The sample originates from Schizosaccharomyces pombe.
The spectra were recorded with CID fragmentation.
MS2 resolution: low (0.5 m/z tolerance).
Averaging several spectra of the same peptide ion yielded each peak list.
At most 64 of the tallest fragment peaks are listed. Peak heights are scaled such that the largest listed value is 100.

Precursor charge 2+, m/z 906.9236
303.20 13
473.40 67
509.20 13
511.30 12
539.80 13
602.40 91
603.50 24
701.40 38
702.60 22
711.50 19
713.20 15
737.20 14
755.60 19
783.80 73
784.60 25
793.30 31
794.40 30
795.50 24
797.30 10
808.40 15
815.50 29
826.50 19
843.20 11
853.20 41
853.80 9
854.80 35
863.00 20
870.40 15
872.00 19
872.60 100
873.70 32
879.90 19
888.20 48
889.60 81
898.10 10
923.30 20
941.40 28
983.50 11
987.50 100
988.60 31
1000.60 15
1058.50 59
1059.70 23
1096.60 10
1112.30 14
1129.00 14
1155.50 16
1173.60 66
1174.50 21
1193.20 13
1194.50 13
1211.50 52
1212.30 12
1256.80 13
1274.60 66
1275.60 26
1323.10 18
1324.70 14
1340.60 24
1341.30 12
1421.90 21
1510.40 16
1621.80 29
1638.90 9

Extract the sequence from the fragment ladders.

A precursor at m/z 906.9236 with charge 2+ means a neutral mass of 1811.833 Da.

y ions read from the C-terminal end; the starting point is water plus a proton (19.018):
y2 303.20: +284.18 = a mass that would fit F + H, or H + M(+15.99), or K/Q + R
y4 473.40: +170.20 = a mass that would fit A + V, or G + L/I
y5 602.40: +129.00 = E
y6 701.40: +99.00 = V
y7 815.50: +114.10 = N
y8 872.60: +57.10 = G
y9 987.50: +114.90 = D
y10 1058.50: +71.00 = A
y11 1173.60: +115.10 = D
y12 1274.60: +101.00 = T
Between the last y ion and the whole peptide (MH+): 538.24 = an unread stretch

b ladder, read from the N-terminal end, beginning with a proton (1.007):
b? 826.50: +825.49 = an unread stretch
b? 941.40: +114.90 = D
b? 1211.50: +270.10 = a mass that would fit N + R
b? 1340.60: +129.10 = E
b? 1638.90: +298.30 = an unread stretch
Mass difference, last b ion to MH+ minus H2O: 155.93 = R

From b 1638.90, y 303.20 and the neutral mass: 128.25 = K/Q

These singly charged ions give only part of the sequence: [538.24]TDADGNVE[170.20](K/Q)R.

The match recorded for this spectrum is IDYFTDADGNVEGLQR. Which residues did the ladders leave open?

The gap of 538.24 is IDYF, calculated 538.243.
The gap of 170.20 is GL, calculated 170.106.
Calculated mass 1811.833 Da; observed 1811.833 Da.

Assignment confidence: 99%
Marked peaks: 303.20 y(2), 473.40 y(4), 511.30 a(4), 602.40 y(5), 603.50 y(5) isotope, 701.40 y(6), 702.60 y(6) isotope, 711.50 y(13)^2, 793.30 y(14)^2, 808.40 b(7)-18, 815.50 y(7), 826.50 b(7), 872.60 y(8), 873.70 y(8) isotope, 898.10 precursor-18^2, 941.40 b(8), 987.50 y(9), 988.60 y(9) isotope, 1058.50 y(10), 1059.70 y(10) isotope, 1173.60 y(11), 1174.50 y(11) isotope, 1194.50 b(11)-17, 1211.50 b(11), 1212.30 b(11) isotope, 1274.60 y(12), 1275.60 y(12) isotope, 1340.60 b(12), 1621.80 b(15)-17, 1638.90 b(15)